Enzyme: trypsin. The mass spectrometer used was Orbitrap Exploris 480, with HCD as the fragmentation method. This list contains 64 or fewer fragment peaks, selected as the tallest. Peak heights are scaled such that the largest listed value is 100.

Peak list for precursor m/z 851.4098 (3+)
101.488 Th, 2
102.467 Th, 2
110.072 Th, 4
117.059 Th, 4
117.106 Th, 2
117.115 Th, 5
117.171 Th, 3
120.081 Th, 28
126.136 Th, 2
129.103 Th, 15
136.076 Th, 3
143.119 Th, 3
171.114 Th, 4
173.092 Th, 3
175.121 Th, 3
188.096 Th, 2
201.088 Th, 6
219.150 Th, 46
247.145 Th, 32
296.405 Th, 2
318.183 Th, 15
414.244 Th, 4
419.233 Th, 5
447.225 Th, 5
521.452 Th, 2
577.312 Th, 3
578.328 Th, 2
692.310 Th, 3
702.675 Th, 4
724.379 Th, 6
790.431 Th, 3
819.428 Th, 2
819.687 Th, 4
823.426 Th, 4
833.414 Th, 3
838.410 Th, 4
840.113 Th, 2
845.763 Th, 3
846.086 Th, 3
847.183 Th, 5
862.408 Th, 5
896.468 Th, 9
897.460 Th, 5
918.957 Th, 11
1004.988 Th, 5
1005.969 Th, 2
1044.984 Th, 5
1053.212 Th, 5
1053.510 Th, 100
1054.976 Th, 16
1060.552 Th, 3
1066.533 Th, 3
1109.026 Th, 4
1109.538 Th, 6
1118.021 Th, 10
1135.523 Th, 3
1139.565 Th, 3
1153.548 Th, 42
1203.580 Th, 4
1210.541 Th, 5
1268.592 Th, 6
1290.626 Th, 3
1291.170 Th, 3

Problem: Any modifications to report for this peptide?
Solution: No, nothing to report.

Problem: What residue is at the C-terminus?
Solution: It is arginine (R).

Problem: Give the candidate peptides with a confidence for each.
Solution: FVAEPGDLSRPDEGADTAFYAAPR [99%]

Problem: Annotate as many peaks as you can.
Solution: 1053.510: y20^2+; 219.150: a2; 1153.548: y22^2+; 247.145: b2; 120.081: Imm-F; 318.183: b3; 918.957: y17^2+; 1118.021: y21^2+; 896.468: y8; 1268.592: y12; 201.088: AE internal; 724.379: y6; 419.233: a4; 1004.988: y19^2+; 1044.984: y20-NH3^2+; 447.225: b4; 862.408: y16^2+; 414.244: y4; 171.114: VA internal; 1109.026: y21-H2O^2+; 577.312: y5; 175.121: y1; 1139.565: y11; 692.310: y13^2+; 136.076: Imm-Y; 143.119: VA-CO internal; 173.092: TA internal

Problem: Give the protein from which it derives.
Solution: Methyltransferase type 11 (C3Y92_03095, A0A4P6HGL2, Solidesulfovibrio carbinolicus), residues 187 to 210.

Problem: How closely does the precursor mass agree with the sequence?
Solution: The m/z calculates to 851.4066, so the error is +3.8 ppm.

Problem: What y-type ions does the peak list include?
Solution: y1, y4, y5, y6, y8, y11, y12, y13, y16, y17, y19, y20, y21 and y22.

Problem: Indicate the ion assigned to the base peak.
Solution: The peak at m/z 1053.510 comes from y20^2+, that is, the last 20 residues (PGDLSRPDEGADTAFYAAPR), charge 2+.